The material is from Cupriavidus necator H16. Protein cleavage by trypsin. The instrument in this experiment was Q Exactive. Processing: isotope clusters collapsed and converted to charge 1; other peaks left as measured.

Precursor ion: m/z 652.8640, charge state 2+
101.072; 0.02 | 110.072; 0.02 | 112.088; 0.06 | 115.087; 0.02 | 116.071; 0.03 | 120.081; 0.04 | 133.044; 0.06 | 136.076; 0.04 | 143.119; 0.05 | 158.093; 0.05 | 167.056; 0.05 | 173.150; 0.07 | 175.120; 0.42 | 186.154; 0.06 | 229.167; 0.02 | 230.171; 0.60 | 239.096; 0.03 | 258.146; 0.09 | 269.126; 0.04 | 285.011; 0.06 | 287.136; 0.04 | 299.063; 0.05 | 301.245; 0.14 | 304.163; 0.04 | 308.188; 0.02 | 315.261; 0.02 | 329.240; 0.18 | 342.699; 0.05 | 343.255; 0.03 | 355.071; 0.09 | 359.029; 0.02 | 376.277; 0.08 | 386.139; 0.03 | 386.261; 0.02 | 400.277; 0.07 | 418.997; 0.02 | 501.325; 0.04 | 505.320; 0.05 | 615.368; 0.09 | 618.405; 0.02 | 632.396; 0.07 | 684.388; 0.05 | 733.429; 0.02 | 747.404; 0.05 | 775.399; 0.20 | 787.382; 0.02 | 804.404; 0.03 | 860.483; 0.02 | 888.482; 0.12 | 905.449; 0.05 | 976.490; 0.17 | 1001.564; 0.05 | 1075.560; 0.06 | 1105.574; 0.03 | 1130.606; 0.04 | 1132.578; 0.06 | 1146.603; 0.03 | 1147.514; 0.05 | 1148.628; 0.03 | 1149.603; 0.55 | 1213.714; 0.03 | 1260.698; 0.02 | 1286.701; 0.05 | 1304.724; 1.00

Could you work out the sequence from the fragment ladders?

Neutral mass 1303.713 Da (precursor m/z 652.8640, 2+).

For the y series, read from the C-terminus and start from water plus a proton (19.018):
y1 175.120: +156.102 = R
y2 304.163: +129.043 = E
y? 804.404: +500.241 = an unresolved gap
y? 905.449: +101.045 = T
y? 976.490: +71.041 = A
The gap from the last y ion to the whole peptide (MH+) is 328.23, which corresponds to V with the terminal +229.16

b-ion series, N-terminus onward, starting at 1.007 (a proton):
b1 329.240: +328.233 = V with the terminal +229.16
b2 400.277: +71.037 = A
b3 501.325: +101.048 = T
b4 615.368: +114.043 = N
b5 775.399: +160.031 = C(+57.02)
b6 888.482: +113.083 = L/I
b7 1001.564: +113.082 = L/I
b8 1130.606: +129.042 = E
Going from the last b ion to the whole peptide (MH+ minus water): 156.10 = R

It matches (+229.16)-VATNC(+57.02)LIER, which is 1303.712 Da by calculation. Note that the steps do not separate L from I.

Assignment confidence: 99%
Interpreted peaks: 175.120: y1 | 304.163: y2 | 804.404: y6 | 905.449: y7 | 976.490: y8 | 329.240: b1 | 400.277: b2 | 501.325: b3 | 615.368: b4 | 775.399: b5 | 888.482: b6 | 1001.564: b7 | 1130.606: b8 | 158.093: y1-NH3 | 287.136: y2-NH3 | 787.382: y6-NH3 | 301.245: a1 | 747.404: a5 | 860.483: a6 | 1304.724: parent | 112.088: imm R-NH3 | 133.044: imm C(cam) | 230.171: tag ion